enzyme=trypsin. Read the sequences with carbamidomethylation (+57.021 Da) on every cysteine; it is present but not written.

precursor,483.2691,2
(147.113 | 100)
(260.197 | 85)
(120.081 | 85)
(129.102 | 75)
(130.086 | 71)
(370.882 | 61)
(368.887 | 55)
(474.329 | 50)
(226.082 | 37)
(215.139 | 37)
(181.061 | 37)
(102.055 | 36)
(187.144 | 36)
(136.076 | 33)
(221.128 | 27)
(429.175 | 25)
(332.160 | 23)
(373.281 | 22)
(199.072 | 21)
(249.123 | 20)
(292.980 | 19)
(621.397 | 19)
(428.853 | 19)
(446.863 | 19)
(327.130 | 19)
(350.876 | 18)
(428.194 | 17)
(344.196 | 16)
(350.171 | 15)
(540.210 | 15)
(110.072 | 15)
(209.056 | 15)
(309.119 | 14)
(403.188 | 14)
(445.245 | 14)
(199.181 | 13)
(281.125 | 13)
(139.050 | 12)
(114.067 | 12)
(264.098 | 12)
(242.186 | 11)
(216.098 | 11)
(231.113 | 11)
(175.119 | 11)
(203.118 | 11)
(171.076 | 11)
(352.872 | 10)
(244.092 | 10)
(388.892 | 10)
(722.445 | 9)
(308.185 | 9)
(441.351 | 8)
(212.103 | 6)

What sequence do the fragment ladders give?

From precursor m/z 483.2691 and charge 2+, the neutral mass comes to 964.524 Da.

In the y series, reading runs from the C-terminus and begins at water plus a proton (19.018):
y1 147.113: +128.095 = K
y2 260.197: +113.084 = L/I
y3 373.281: +113.084 = L/I
y4 474.329: +101.048 = T
y5 621.397: +147.068 = F
y6 722.445: +101.048 = T
Delta (MH+ - last y): 243.09 = a mass that would fit D + Q, or E + N, or G + W

That gives <243.09>TFTLLK; these steps do not settle the rest. L = Leu or Ile.

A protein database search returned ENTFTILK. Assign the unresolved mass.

EN weighs 243.086, for the gap of 243.09.
Calculated mass 964.523 Da; observed 964.524 Da.

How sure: confident, 99%
Explained peaks: a1 (102.055); immonium F (120.081); y1-H2O (129.102); y1-NH3 (130.086); y1 (147.113); internal TI-CO (187.144); internal TI (215.139); a2 (216.098); internal TF-CO (221.128); b2-H2O (226.082); internal TF-H2O (231.113); y2-H2O (242.186); b2 (244.092); internal TF (249.123); y2 (260.197); b3-H2O (327.130); internal TFT-H2O (332.160); internal TFT (350.171); y3 (373.281); y4 (474.329); y5 (621.397); y6 (722.445)